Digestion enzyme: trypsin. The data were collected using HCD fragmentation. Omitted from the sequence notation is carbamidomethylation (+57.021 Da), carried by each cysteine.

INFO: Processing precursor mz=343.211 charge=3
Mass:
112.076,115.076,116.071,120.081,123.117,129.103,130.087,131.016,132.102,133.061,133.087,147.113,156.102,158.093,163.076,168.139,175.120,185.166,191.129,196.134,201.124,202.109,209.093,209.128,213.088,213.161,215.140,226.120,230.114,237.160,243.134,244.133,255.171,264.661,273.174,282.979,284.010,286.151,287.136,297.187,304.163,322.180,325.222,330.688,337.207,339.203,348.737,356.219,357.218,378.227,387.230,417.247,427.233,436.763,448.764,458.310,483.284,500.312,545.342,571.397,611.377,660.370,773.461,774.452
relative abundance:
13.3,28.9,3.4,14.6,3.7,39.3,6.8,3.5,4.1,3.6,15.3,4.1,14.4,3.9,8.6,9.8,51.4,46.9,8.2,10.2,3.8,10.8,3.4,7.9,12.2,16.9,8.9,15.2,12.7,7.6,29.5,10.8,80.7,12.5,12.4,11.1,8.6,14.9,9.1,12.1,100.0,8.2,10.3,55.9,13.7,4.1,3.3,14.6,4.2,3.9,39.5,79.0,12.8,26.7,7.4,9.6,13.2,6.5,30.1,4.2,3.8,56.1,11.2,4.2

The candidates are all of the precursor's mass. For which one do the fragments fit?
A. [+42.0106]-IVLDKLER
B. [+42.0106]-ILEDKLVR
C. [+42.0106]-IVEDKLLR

Candidate A, [+42.0106]-IVLDKLER. b and y ion matches: 15 for A, 3 for B and 6 for C.

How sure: very strong
Assigned peaks:
304.163	y2
255.171	b2
417.247	y3
660.370	y5
330.688	y5^2
175.120	y1
185.166	int(VL-CO)
387.230	y6^2
545.342	y4
243.134	int(LE)
436.763	y7^2
213.161	int(VL)
286.151	y2-H2O
156.102	b1
337.207	parent-H2O^3
483.284	b4
264.661	y4-NH3^2
273.174	y4^2
297.187	b5-H2O^2
773.461	y6
287.136	y2-NH3
215.140	int(LE-CO)
209.128	y3^2
237.160	b2-H2O
378.227	y6-H2O^2
158.093	y1-NH3
611.377	b5